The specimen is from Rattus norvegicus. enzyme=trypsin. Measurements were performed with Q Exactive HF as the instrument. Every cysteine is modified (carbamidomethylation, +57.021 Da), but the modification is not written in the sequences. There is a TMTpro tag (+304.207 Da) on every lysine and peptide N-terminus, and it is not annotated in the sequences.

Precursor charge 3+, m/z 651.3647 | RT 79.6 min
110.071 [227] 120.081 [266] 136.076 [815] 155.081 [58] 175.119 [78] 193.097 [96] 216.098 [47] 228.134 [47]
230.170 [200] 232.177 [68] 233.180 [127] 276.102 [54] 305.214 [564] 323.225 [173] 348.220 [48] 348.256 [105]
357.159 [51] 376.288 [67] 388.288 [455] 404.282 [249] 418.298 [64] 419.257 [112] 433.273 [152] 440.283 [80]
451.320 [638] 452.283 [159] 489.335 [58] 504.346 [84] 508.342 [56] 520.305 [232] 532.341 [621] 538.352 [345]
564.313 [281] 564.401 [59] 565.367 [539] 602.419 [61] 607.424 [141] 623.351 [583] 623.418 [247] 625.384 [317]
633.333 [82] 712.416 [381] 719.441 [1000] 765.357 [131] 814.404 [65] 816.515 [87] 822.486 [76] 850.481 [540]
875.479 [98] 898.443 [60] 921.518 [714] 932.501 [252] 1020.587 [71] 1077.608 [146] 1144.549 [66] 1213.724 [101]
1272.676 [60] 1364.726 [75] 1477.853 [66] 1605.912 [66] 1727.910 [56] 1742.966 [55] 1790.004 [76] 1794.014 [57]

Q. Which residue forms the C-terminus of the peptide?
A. K = lysine.

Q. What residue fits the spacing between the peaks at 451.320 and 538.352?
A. That is a gap of 87.032, so it matches serine (S) (residue mass 87.032).

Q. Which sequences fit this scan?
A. {"FLPGMAVGYSSSK": 0.99}

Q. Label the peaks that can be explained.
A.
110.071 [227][?] 120.081 [266][F immonium] 136.076 [815][Y immonium] 155.081 [58][internal-PG] 175.119 [78][?] 193.097 [96][?] 216.098 [47][?] 228.134 [47][internal-AVG]
230.170 [200][?] 232.177 [68][?] 233.180 [127][?] 276.102 [54][?] 305.214 [564][cleaved tag] 323.225 [173][?] 348.220 [48][?] 348.256 [105][?]
357.159 [51][internal-PGMA] 376.288 [67][?] 388.288 [455][?] 404.282 [249][?] 418.298 [64][?] 419.257 [112][?] 433.273 [152][?] 440.283 [80][?]
451.320 [638][y1] 452.283 [159][b1] 489.335 [58][?] 504.346 [84][?] 508.342 [56][?] 520.305 [232][?] 532.341 [621][?] 538.352 [345][y2]
564.313 [281][?] 564.401 [59][?] 565.367 [539][b2] 602.419 [61][?] 607.424 [141][?] 623.351 [583][?] 623.418 [247][?] 625.384 [317][y3]
633.333 [82][?] 712.416 [381][y4] 719.441 [1000][b4] 765.357 [131][?] 814.404 [65][?] 816.515 [87][?] 822.486 [76][a5] 850.481 [540][b5]
875.479 [98][y5] 898.443 [60][?] 921.518 [714][b6] 932.501 [252][y6] 1020.587 [71][b7] 1077.608 [146][b8] 1144.549 [66][?] 1213.724 [101][?]
1272.676 [60][?] 1364.726 [75][?] 1477.853 [66][?] 1605.912 [66][?] 1727.910 [56][?] 1742.966 [55][?] 1790.004 [76][?] 1794.014 [57][?]

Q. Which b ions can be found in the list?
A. b1, b2, b4, b5, b6, b7 and b8.

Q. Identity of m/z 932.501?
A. What appears at m/z 932.501 is y6, namely the last 6 residues (GYSSSK), charge 1+.

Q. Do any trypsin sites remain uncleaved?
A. Zero missed sites.

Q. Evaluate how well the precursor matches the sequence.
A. Against the calculated m/z of 651.3651, the error is -0.6 ppm.